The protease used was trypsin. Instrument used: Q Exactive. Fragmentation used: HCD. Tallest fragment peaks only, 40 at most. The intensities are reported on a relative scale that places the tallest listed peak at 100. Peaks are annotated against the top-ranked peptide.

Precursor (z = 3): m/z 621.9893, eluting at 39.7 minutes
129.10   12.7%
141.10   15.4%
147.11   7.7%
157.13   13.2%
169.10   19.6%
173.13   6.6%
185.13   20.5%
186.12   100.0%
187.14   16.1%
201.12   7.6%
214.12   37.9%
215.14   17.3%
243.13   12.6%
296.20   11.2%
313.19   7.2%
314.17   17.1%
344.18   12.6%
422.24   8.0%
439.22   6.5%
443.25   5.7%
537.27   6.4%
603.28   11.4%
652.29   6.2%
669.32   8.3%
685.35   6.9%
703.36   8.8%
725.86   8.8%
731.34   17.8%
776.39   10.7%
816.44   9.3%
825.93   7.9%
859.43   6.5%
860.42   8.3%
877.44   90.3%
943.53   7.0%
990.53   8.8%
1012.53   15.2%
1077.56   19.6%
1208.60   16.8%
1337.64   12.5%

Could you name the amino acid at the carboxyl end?
Lysine (K)

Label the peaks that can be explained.
* 129.10 = y1-H2O
* 147.11 = y1
* 173.13 = internal VT-CO
* 186.12 = a2
* 187.14 = internal TL-CO
* 201.12 = internal VT
* 214.12 = b2
* 215.14 = internal TL
* 243.13 = internal LE
* 313.19 = b3
* 344.18 = internal TLE
* 422.24 = y3
* 439.22 = y7^2
* 443.25 = internal VTLE
* 537.27 = y4
* 603.28 = internal PKDDF
* 652.29 = y5
* 669.32 = y11^2
* 725.86 = y12^2
* 731.34 = internal PKDDFQ
* 776.39 = y13^2
* 825.93 = y14^2
* 859.43 = b15^2
* 860.42 = y7-NH3
* 877.44 = y7
* 990.53 = y8
* 1077.56 = y9
* 1208.60 = y10
* 1337.64 = y11

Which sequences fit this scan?
NVVTLEMSIPKDDFQK, probability 0.99
Probably co-isolated: LAELLDKDNVL (2+, m/z 621.85): b2 185.13, b3 314.17, y6 703.36, y7 816.44, b9 1012.53